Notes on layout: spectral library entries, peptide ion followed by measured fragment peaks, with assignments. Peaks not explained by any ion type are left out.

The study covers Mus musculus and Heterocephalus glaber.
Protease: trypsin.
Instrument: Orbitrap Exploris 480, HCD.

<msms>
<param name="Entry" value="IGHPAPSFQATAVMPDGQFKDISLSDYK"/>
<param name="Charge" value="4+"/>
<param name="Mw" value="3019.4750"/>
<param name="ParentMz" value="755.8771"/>
<mz>110.072 120.081 129.103 136.076 147.113 171.114 173.092 272.161 276.135 308.172 310.177 343.199 398.165 404.210 460.222 468.240 476.260 503.760 512.235 545.278 554.289 580.797 625.323 642.341 660.349 700.854 712.352 758.384 789.397 806.897 825.429 872.421 921.943 922.457 935.474 940.466 957.467 1006.512 1008.000 1008.500 1043.502 1068.554 1178.597 1215.623 1612.789</mz>
<intensity>13 38 13 10 10 6 10 12 7 20 32 6 8 6 7 23 17 13 12 15 5 13 5 18 23 15 14 8 10 100 11 40 17 9 13 14 13 10 7 12 6 9 6 9 16</intensity>
<ion>"imm(H)" "imm(F)" "y1-H2O" "imm(Y)" "y1" "b2" "internal AT" "internal TAV" "internal FQ" "b3" "y2" "internal ATAV" "internal PDGQ" "b8²⁺" "internal PSFQ" "b9²⁺" "b5" "b10²⁺" "y4" "b11-H2O²⁺" "b11²⁺" "b12-H2O²⁺" "y5" "b7-H2O" "b7" "y12²⁺" "y6" "y13²⁺" "b8-H2O" "y14²⁺" "y7" "y15²⁺" "y16²⁺" "y8-H2O" "b9" "y8" "y17²⁺" "b10" "y18²⁺" "y18²⁺ M+1" "y19²⁺" "y9" "b12" "y10" "y14"</ion>
</msms>
Assignment confidence: 0.99